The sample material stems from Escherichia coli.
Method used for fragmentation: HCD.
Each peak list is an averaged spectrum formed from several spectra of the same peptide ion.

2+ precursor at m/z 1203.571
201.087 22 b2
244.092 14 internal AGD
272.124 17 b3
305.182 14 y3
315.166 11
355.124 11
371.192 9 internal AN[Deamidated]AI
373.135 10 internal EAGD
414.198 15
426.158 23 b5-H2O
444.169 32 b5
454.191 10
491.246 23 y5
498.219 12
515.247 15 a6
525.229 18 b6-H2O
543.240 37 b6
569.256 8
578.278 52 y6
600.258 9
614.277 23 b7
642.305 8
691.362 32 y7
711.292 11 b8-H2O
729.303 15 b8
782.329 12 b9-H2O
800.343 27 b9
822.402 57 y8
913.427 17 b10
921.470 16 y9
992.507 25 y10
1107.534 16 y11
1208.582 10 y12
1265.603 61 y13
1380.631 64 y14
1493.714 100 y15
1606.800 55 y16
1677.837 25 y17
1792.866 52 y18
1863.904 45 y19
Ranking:
  AEAGDVAN[Deamidated]AILDGTDAVMLSGESAK | confident
Formula: C99H164N26O41S
Calculated mass: 2405.1268 Da
Backbone bonds with an ion: 19 of 24
Protein match: Pyruvate kinase I (pykF, P0AD61)
Location: 293-317
Taxon: Escherichia coli